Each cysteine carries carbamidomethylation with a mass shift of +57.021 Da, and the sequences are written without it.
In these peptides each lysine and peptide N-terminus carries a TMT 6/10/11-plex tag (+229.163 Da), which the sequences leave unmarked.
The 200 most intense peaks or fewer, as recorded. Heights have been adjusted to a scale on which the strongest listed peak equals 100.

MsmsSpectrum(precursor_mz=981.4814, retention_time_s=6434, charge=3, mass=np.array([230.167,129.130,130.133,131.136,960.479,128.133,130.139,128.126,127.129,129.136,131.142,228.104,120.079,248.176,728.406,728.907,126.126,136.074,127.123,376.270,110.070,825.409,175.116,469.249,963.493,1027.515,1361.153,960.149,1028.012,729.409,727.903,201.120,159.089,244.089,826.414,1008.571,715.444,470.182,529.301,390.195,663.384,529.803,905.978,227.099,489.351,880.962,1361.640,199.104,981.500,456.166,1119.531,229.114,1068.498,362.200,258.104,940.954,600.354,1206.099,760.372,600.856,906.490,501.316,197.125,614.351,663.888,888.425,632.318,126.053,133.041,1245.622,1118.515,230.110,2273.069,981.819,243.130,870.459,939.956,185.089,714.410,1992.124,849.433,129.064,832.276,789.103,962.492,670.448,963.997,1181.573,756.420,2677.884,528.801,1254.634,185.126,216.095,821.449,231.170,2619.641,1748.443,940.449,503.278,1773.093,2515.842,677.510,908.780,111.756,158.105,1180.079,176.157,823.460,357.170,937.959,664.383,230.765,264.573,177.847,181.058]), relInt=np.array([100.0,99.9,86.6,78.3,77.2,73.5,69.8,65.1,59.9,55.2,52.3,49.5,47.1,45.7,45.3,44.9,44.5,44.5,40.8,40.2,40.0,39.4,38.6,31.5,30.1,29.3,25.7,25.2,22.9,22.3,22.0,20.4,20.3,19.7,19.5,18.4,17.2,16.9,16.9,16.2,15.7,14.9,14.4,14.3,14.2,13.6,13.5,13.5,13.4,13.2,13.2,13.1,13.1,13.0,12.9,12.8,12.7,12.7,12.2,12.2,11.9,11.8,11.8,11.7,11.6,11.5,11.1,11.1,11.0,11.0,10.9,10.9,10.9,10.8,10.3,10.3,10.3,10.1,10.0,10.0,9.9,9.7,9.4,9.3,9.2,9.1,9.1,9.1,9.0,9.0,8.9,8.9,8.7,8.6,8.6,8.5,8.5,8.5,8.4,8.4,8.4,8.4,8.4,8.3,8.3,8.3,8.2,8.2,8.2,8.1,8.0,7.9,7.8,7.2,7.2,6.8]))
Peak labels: 230.17 tag ion, 129.13 reporter, 130.13 reporter, 131.14 reporter, 960.48 p-CH4SO+++ 13C, 128.13 reporter, 130.14 reporter, 128.13 reporter, 127.13 reporter, 129.14 reporter, 131.14 reporter, 120.08 immonium F, 126.13 reporter, 127.12 reporter, 825.41 y6+, 175.12 y1+, 469.25 y3+, 960.15 p-CH4SO+++, 826.41 y6+ 13C, 390.20 b1+, 1068.50 y8+, 362.20 a1+, 760.37 b4+, 888.43 b5+, 632.32 b3+, 133.04 immonium C(cam), 1118.52 b7+, 1181.57 y9+, 231.17 tag ion 13C, 503.28 b2+, 1180.08 b17++, 937.96 b13++
Peptide call: CLEQQTEM(+15.99)RVQLLQDLQDFFR
Confidence in the match: secure
Modified residues: oxidation on M8 | Chemical formula: C124[13C]4H205N34[15N]O40S2 | Calculated monoisotopic mass: 2941.4629 Da | Precursor mass error: -13.8 ppm | Share of listed intensity explained: 50% | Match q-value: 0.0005 | Protein match: SLIT-ROBO Rho GTPase-activating protein 1 (Srgap1, Q91Z69) | Location: 34-54 | Measured neutral mass: 2941.422 Da | Residues whose order the peaks leave open: T6-E7, M8-L12, Q14-D15, L16-Q17

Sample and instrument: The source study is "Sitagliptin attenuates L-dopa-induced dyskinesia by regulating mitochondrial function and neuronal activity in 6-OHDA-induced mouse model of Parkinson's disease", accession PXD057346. Source species: Mus musculus. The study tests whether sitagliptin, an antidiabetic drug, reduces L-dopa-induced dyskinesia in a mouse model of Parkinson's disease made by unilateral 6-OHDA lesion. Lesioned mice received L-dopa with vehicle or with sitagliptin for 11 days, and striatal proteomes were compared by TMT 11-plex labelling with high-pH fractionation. Sample conditions: run type: fraction series; material: striatum; mixed conditions: vehicle + L-dopa and sitagliptin + L-dopa; fraction: fraction 09. The protease here was trypsin. The instrument in this experiment was Orbitrap Exploris 240; ions were fragmented by HCD.